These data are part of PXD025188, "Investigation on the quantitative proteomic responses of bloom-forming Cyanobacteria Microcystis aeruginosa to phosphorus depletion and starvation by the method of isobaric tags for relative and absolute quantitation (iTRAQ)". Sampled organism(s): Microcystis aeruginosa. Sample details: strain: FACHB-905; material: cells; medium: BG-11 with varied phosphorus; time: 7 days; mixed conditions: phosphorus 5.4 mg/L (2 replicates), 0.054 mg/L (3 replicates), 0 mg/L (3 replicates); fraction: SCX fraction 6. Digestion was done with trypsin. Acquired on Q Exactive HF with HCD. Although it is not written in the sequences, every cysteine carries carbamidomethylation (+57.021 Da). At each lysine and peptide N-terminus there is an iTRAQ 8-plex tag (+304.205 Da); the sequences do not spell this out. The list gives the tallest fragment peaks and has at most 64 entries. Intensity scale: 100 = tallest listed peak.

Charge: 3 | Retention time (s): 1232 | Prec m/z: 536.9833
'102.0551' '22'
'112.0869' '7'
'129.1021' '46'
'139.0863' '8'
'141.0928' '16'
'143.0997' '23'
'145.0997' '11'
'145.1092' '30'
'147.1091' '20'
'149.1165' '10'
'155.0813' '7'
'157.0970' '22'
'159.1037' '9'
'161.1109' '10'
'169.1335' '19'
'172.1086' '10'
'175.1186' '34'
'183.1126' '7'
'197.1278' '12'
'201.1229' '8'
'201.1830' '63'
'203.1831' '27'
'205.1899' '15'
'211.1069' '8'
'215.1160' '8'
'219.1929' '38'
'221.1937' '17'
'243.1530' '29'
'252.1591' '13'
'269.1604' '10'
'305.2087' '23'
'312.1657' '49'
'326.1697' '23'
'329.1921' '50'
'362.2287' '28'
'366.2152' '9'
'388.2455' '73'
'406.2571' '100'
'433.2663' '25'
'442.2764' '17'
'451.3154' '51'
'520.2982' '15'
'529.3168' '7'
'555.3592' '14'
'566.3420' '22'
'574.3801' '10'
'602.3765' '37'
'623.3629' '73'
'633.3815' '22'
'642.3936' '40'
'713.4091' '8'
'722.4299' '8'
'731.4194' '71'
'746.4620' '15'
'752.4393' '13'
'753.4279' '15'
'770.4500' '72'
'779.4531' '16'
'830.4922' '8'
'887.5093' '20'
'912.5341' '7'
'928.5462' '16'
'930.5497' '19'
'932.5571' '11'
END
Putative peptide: TPVEVGVGDK
Probability correct: 99%
Also possible: none close
Bond coverage: 8 of 9
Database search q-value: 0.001
Protein: Co-chaperonin GroES (groES, B0JUI1)
Position in protein: 63-72
Species: Microcystis aeruginosa
Fragment annotation: 451.32 is y1 +K | 566.34 is y2 +D | 623.36 is y3 +G | 722.43 is y4 +V | 779.45 is y5 +G | 406.26 is b1 +T | 602.38 is b3 +PV | 731.42 is b4 +E | 830.49 is b5 +V | 887.51 is b6 +G | 713.41 is b4-H2O | 574.38 is a3 | 326.17 is internal PVE | 102.06 is Imm-E | 305.21 is whole tag